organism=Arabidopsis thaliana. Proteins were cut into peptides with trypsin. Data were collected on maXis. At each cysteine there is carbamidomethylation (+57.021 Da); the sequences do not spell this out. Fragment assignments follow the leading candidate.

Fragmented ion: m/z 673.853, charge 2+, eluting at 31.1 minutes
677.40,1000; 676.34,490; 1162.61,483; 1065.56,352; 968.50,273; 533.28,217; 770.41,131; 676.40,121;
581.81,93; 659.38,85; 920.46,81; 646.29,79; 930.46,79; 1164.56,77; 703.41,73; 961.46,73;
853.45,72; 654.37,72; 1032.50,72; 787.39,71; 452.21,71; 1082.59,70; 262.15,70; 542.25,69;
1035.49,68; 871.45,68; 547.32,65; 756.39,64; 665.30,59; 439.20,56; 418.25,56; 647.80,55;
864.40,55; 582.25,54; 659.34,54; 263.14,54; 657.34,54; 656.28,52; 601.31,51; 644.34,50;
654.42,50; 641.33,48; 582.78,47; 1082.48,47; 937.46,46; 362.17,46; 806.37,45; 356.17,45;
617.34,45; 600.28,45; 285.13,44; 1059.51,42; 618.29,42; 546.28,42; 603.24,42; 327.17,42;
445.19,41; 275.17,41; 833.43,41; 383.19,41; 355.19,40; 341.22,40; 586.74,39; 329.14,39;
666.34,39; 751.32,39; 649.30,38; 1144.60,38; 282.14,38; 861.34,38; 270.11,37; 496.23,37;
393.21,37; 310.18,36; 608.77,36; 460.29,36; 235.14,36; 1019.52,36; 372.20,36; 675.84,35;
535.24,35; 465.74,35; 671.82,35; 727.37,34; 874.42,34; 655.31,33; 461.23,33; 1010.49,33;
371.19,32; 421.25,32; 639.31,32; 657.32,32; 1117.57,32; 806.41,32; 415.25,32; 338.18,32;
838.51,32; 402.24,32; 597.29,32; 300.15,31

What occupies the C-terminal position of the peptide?
The residue is lysine (K).

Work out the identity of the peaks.
* 310.18 = y2 +YK
* 770.41 = y6
* 871.45 = y7 +T
* 968.50 = y8 +P
* 1065.56 = y9 +P
* 533.28 = y9++
* 1162.61 = y10 +P
* 581.81 = y10++
* 282.14 = b3 +SPP
* 853.45 = y7-H2O
* 1144.60 = y10-H2O
* 1019.52 = b10-H2O
* 300.15 = internal TPT
* 362.17 = internal PTY
* 393.21 = internal PPPT
* 657.32 = internal PPTPTY

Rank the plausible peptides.
1. SPPPPTPTYVYK | 99%

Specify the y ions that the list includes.
y2, y6, y7, y8, y9 and y10.